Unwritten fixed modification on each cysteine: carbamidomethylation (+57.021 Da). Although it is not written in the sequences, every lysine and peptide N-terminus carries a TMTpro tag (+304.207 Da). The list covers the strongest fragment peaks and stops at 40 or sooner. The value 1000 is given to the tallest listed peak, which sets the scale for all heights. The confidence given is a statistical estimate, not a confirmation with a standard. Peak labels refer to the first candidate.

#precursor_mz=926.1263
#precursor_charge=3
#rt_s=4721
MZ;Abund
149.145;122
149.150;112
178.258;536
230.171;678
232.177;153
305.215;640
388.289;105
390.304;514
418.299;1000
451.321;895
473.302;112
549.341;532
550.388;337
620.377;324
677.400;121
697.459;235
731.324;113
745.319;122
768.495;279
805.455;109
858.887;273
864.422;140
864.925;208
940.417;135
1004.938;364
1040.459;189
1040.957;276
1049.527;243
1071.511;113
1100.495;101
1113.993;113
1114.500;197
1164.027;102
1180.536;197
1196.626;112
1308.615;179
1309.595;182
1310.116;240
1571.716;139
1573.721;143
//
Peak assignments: no ion series assigned
Leading candidate: unidentified

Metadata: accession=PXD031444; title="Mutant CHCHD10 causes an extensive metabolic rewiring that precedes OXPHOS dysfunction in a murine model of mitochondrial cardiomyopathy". The material is from Mus musculus. The sample: material: heart. Peptides were generated by digestion with trypsin. The peptide ions were fragmented by HCD; the mass spectrometer was Orbitrap Fusion Lumos.